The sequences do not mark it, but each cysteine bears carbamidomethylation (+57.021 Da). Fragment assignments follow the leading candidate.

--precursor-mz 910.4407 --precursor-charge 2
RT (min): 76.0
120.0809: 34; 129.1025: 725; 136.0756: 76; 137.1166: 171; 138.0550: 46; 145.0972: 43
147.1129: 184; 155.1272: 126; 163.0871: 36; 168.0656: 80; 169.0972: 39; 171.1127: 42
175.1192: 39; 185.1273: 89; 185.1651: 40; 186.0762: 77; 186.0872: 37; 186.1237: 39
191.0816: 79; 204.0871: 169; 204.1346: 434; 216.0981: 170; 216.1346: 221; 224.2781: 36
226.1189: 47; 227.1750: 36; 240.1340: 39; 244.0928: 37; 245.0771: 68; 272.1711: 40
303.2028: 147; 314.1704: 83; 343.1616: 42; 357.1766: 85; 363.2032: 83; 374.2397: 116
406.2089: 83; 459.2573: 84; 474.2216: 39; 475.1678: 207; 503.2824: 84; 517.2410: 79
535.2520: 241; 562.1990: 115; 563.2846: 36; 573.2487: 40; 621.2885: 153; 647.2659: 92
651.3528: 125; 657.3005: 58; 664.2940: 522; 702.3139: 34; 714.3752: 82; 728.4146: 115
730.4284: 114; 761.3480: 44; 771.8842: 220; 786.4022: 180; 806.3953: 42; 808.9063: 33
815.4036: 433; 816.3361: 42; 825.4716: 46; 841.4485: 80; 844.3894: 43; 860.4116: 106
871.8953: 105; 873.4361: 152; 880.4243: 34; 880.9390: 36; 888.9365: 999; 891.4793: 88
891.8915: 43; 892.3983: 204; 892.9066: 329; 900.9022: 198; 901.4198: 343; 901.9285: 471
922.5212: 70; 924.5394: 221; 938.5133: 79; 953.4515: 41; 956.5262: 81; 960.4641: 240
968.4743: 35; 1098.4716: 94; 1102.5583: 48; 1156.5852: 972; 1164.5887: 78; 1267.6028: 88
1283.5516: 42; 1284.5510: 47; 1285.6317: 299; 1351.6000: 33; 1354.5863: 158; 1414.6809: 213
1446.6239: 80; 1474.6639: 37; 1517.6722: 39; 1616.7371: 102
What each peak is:
147.11,y1
204.13,y2
303.20,y3
374.24,y4
503.28,y5
786.40,y8
873.44,y9
960.46,y10
1156.59,y12
1285.63,y13
1414.68,y14
771.88,y15++
815.40,y16++
191.08,b1
406.21,b3
535.25,b4
664.29,b5
761.35,b6
860.41,b7
1517.67,b14
1616.74,b15
129.10,y1-H2O
186.12,y2-H2O
806.40,y16-H2O++
517.24,b4-H2O
647.27,b5-NH3
163.09,a1
901.93,p-NH3++
171.11,int. AV
216.13,int. SK
357.18,int. EAVG
474.22,int. SKEE
120.08,immonium F
Putative peptide: [Carbamyl]-FSKEEPVSSGPEEAVGK
Estimated probability: 0.99
Formula: C78H122N20O30; Bonds covered: 14 of 16; Taxon: Homo sapiens; Neutral mass: 1818.867 Da; Residues the ladder does not order: G10-E12

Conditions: Sample species: Homo sapiens. Sample conditions: material: cells; strain: 143B.TK- and its rho0 derivative (mixed); method: SILAC labelling, Q Exactive; silac mix: rho0 cells versus parental 143B.TK- cells. The peptides come from proteins digested with trypsin. The spectra were recorded with HCD fragmentation.